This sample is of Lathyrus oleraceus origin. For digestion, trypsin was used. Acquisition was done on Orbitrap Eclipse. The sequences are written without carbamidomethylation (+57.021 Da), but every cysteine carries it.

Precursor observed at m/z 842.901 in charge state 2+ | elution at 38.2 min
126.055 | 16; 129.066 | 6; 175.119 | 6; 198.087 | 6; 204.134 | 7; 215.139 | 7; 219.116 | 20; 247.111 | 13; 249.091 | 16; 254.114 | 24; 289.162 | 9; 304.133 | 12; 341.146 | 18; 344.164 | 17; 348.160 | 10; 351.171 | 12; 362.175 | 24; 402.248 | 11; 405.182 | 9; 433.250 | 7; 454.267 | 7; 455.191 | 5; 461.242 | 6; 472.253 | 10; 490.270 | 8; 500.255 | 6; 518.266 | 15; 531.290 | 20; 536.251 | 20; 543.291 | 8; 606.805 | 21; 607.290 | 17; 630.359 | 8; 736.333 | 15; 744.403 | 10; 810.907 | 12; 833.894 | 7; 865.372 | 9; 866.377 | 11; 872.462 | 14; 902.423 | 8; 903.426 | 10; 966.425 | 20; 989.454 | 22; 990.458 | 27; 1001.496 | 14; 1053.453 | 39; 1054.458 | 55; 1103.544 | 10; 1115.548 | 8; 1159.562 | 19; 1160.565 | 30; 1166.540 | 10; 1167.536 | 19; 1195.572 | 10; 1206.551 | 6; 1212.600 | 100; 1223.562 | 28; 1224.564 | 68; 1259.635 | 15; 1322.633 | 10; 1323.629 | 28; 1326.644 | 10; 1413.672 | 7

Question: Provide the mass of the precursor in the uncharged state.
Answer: Subtract 1.00728 from the m/z and multiply the result by 2: 1683.787 Da.

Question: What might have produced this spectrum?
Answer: (ac)-TQSNPNEQNVELNR (almost certain)

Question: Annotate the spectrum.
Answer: 175.119 (y1), 254.114 (b2-H2O), 289.162 (y2), 341.146 (b3-H2O), 402.248 (y3), 455.191 (b4-H2O), 531.290 (y4), 606.805 (y10++), 630.359 (y5), 744.403 (y6), 833.894 (precursor-H2O++), 872.462 (y7), 1001.496 (y8), 1115.548 (y9), 1195.572 (y10-NH3), 1212.600 (y10), 1326.644 (y11), 1413.672 (y12)
Probable second peptide in the scan: ITM(ox)VGLSTEEAGQM(ox)GK/2 at m/z 842.40, with 204.134 (y2), 215.139 (b2), 351.171 (y3), 362.175 (b3), 461.242 (b4), 518.266 (b5), 536.251 (y5), 607.290 (y6), 736.333 (y7), 865.372 (y8), 966.425 (y9), 1053.453 (y10), 1166.540 (y11), 1223.562 (y12), 1322.633 (y13)